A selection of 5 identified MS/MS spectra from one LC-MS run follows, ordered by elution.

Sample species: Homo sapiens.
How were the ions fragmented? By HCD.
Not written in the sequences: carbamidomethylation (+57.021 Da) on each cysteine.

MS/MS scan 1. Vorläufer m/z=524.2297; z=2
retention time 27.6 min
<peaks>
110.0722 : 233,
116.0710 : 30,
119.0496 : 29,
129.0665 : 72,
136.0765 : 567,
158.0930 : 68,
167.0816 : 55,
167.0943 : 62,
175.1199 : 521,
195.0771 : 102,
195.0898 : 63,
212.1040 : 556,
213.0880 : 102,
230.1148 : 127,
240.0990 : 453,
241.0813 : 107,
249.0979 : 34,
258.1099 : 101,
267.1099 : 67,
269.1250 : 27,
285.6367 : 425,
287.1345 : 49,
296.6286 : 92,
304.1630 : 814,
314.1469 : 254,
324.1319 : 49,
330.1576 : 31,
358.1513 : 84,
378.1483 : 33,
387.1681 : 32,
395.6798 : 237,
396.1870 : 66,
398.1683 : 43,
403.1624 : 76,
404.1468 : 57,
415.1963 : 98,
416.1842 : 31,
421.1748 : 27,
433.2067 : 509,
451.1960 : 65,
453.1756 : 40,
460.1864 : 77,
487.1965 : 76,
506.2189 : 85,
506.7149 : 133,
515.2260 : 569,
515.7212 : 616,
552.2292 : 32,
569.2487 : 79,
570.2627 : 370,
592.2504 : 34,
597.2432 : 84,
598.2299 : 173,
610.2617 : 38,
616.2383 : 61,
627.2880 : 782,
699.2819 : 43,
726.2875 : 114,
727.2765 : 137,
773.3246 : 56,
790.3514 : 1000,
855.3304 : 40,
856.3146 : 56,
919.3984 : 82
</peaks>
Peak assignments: y1 175.1199, y2 304.1630, y3 433.2067, y4 570.2627, y4++ 285.6367, y5 627.2880, y5++ 314.1469, y6 790.3514, y6++ 395.6798, y7 919.3984, b2 258.1099, b3 421.1748, y1-NH3 158.0930, y2-NH3 287.1345, y3-H2O 415.1963, y3-NH3 416.1842, y5-NH3 610.2617, y6-NH3 773.3246, y6-NH3++ 387.1681, y7-H2O++ 451.1960, b2-H2O 240.0990, b2-NH3 241.0813, b3-H2O 403.1624, b3-NH3 404.1468, b4-H2O 460.1864, b5-H2O 597.2432, b5-NH3 598.2299, b6-H2O 726.2875, b6-NH3 727.2765, b7-H2O 855.3304, b7-NH3 856.3146, a2 230.1148, precursor-H2O++ 515.2260, precursor-NH3++ 515.7212, internal-GH-CO 167.0943, internal-GH 195.0898, internal-HE-H2O 249.0979, internal-HE 267.1099, internal-GHE 324.1319, internal-YGH 358.1513, internal-GHEE 453.1756, internal-EYGH 487.1965, imm. H 110.0722, imm. Y 136.0765
Likeliest peptide: QEYGHEER (confidence 0.99)

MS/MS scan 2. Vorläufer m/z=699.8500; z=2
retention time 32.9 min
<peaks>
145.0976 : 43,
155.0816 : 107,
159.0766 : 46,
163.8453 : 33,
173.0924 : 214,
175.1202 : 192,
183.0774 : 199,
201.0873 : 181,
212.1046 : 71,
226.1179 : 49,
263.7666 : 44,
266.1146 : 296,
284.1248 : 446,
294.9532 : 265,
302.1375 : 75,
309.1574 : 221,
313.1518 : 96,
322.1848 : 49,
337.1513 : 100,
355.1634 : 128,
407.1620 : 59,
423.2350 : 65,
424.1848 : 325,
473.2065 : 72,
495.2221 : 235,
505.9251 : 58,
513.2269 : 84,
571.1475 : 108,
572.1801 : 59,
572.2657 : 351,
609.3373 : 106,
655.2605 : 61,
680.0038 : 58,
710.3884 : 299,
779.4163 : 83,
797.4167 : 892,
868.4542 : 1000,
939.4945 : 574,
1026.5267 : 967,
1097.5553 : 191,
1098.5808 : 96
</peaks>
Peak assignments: y1 175.1202, y2 322.1848, y3 423.2350, y5 609.3373, y6 710.3884, y7 797.4167, y8 868.4542, y9 939.4945, y10 1026.5267, y11 1097.5553, b2 201.0873, b3 302.1375, y7-H2O 779.4163, b2-H2O 183.0774, b3-H2O 284.1248, b4-H2O 355.1634, b6-H2O 513.2269, a2 173.0924, internal-AS 159.0766
Likeliest peptide: EATASAASTSVTFR (confidence 0.99)

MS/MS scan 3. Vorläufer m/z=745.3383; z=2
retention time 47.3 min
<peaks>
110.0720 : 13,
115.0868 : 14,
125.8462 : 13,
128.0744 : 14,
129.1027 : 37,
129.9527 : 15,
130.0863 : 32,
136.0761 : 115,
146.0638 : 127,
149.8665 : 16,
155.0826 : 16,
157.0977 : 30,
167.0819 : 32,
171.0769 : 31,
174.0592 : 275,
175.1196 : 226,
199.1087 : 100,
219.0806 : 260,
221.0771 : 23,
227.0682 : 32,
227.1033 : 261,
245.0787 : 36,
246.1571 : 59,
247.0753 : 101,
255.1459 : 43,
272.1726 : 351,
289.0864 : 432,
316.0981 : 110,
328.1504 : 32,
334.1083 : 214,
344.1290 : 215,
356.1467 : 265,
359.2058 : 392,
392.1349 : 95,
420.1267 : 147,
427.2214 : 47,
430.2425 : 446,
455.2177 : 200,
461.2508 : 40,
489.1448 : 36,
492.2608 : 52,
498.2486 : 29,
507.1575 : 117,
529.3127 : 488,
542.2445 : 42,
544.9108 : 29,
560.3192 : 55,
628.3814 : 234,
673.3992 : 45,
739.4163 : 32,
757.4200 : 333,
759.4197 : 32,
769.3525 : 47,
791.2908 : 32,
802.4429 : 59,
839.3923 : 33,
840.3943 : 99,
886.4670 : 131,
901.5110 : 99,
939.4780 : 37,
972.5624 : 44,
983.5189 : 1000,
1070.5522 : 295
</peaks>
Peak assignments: y1 175.1196, y2 272.1726, y3 359.2058, y4 430.2425, y5 529.3127, y6 628.3814, y7 757.4200, y8 886.4670, y9 983.5189, y9++ 492.2608, y10 1070.5522, b1 174.0592, b2 289.0864, b3 420.1267, b4 507.1575, y2-NH3 255.1459, y7-H2O 739.4163, b4-H2O 489.1448, a1 146.0638, a3 392.1349, internal-PE-CO 199.1087, internal-MS 219.0806, internal-PE 227.1033, internal-DM 247.0753, internal-DMS-H2O 316.0981, internal-DMS 334.1083, internal-PEE 356.1467, internal-PEEV 455.2177
Likeliest peptide: (ac)-MDMSPEEVVASPR (confidence 0.99)

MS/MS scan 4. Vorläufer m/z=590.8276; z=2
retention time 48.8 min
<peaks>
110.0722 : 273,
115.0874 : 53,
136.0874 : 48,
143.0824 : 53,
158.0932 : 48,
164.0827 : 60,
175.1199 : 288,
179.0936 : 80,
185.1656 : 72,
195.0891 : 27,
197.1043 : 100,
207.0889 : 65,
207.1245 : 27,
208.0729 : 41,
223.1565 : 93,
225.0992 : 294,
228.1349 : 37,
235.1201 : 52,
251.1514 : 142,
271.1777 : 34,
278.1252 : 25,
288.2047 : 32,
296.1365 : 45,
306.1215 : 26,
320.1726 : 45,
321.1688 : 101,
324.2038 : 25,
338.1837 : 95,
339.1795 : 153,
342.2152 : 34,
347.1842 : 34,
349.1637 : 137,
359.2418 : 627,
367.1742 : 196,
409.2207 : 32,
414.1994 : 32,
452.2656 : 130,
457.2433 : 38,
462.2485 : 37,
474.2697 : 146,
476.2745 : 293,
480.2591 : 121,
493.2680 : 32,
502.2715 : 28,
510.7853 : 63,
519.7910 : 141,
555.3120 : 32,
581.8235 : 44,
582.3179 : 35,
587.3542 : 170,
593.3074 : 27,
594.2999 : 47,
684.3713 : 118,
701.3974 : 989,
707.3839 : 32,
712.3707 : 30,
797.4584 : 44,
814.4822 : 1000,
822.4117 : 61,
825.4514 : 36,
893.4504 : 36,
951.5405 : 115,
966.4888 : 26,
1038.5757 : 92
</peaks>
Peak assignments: y1 175.1199, y2 288.2047, y3 359.2418, y4 474.2697, y5 587.3542, y6 701.3974, y7 814.4822, y8 951.5405, y8++ 476.2745, y9 1038.5757, y9++ 519.7910, y10++ 555.3120, b2 143.0824, b4 367.1742, b5 480.2591, b6 594.2999, b7 707.3839, b8 822.4117, b9 893.4504, y1-NH3 158.0932, y2-NH3 271.1777, y3-NH3 342.2152, y4-NH3 457.2433, y6-NH3 684.3713, y7-NH3 797.4584, y9-H2O++ 510.7853, b4-H2O 349.1637, b5-H2O 462.2485, a2 115.0874, a4 339.1795, a5 452.2656, precursor-H2O++ 581.8235, precursor-NH3++ 582.3179, internal-SH-CO 197.1043, internal-SH-H2O 207.0889, internal-HL-CO 223.1565, internal-SH 225.0992, internal-LN 228.1349, internal-HL 251.1514, internal-ASH-H2O 278.1252, internal-ASH 296.1365, internal-SHL-H2O 320.1726, internal-SHL 338.1837, internal-ASHL 409.2207, internal-NLDA 414.1994, imm. H 110.0722
Likeliest peptide: AASHLNLDALR (confidence 0.99)

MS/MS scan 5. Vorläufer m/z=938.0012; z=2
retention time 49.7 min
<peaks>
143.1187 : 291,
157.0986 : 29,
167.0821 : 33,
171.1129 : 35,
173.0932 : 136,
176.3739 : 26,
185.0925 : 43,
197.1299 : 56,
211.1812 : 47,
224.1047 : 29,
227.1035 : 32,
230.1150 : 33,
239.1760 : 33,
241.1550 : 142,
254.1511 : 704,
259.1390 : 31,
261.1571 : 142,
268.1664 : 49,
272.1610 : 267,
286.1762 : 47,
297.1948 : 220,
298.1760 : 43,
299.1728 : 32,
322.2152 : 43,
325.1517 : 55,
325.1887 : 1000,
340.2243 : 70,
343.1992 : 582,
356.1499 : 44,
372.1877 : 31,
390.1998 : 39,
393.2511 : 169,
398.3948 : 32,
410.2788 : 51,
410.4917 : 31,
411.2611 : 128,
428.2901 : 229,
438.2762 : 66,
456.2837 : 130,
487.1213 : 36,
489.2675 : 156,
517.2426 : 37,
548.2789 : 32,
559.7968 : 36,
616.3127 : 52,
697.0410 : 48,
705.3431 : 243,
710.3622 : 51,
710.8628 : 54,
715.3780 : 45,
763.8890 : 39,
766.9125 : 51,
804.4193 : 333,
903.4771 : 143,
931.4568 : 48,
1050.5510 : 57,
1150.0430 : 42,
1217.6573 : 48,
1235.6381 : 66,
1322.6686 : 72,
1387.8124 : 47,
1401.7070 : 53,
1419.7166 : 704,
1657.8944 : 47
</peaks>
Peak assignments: y3 261.1571, y4 390.1998, y5 489.2675, y7 705.3431, y8 804.4193, y9 903.4771, y10 1050.5510, y12 1235.6381, y13 1322.6686, y14 1419.7166, y14++ 710.3622, y15++ 766.9125, b2 171.1129, b3 272.1610, b4 343.1992, b5 456.2837, y4-H2O 372.1877, y14-H2O 1401.7070, b3-H2O 254.1511, b4-H2O 325.1887, b5-H2O 438.2762, a2 143.1187, a5 428.2901, internal-PS-CO 157.0986, internal-PS-H2O 167.0821, internal-TA 173.0932, internal-PS 185.0925, internal-ITA-H2O 268.1664, internal-ITA 286.1762, internal-LPS 298.1760, internal-PSGQF 517.2426, internal-PSGQFV 616.3127, y14++ 13C 710.8628
Likeliest peptide: GITALPSGQFVVTDVEGGK (confidence 0.99)